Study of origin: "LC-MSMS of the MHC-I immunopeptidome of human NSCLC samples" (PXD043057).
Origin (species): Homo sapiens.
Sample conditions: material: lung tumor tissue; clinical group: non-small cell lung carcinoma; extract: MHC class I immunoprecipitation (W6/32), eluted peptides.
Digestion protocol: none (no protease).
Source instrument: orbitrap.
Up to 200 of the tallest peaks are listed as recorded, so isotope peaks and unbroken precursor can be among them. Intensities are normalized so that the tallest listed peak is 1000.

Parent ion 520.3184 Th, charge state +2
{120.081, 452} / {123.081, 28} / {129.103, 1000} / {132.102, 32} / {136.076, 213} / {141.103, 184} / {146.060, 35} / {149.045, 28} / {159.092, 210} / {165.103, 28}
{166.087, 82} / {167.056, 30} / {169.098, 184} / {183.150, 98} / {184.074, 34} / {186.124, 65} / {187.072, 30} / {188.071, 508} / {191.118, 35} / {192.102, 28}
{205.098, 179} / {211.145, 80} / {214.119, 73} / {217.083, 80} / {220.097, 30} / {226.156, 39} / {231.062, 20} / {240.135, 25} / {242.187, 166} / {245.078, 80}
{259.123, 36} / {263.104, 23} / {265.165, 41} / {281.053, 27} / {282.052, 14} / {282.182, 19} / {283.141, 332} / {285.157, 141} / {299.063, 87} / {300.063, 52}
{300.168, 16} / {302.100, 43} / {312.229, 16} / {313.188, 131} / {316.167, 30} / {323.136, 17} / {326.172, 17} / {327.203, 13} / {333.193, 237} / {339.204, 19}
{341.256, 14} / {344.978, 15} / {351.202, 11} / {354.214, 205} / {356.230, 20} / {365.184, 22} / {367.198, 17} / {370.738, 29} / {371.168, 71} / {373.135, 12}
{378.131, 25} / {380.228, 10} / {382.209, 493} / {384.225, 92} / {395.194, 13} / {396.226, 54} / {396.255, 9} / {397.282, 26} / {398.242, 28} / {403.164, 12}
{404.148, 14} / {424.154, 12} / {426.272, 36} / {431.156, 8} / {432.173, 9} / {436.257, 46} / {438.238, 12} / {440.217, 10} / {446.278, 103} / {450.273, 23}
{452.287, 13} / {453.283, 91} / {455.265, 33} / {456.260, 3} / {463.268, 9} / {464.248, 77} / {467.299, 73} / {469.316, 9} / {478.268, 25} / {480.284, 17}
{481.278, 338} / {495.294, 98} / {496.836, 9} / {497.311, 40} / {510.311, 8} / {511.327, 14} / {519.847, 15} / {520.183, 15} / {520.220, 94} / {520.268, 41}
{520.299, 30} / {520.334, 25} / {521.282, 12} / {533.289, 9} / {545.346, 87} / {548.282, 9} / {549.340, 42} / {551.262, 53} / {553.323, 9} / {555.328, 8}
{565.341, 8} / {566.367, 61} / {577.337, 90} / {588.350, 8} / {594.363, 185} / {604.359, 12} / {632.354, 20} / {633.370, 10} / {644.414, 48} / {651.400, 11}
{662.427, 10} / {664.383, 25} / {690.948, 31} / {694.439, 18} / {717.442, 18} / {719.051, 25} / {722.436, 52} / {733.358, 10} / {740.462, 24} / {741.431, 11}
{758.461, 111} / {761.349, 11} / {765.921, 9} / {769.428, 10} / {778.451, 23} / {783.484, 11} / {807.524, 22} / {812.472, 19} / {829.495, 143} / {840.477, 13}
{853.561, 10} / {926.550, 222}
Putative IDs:
#1 IPANVVLKW	0.99
Formula: C51H82N12O11; Theoretical neutral mass: 1038.6226 Da; Mass error: -0.3 ppm; Matched intensity: 40%; Backbone bonds with an ion: 8 of 8; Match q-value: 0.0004; Protein match: Protein Hikeshi (HIKESHI, Q53FT3); Position in protein: 172-180; Species: Homo sapiens; Precursor neutral mass: 1038.622 Da; Order not shown by the fragments: none
Assigned peaks:
205.098	y1+
333.193	y2+
446.278	y3+
545.346	y4+
644.414	y5+
758.461	y6+
829.495	y7+
926.550	y8+
211.145	b2+
282.182	b3+
396.226	b4+
495.294	b5+
594.363	b6+
316.167	y2-NH3+
741.431	y6-NH3+
812.472	y7-NH3+
455.265	y8-NH3++
478.268	b5-NH3+
577.337	b6-NH3+
183.150	a2+
467.299	a5+
566.367	a6+
283.141	int(PAN)
285.157	int(ANV)
312.229	int(VVL)
313.188	int(NVV)
341.256	int(VLK)
382.209	int(PANV)
384.225	int(ANVV)
426.272	int(NVVL)
481.278	int(PANVV)
159.092	W immonium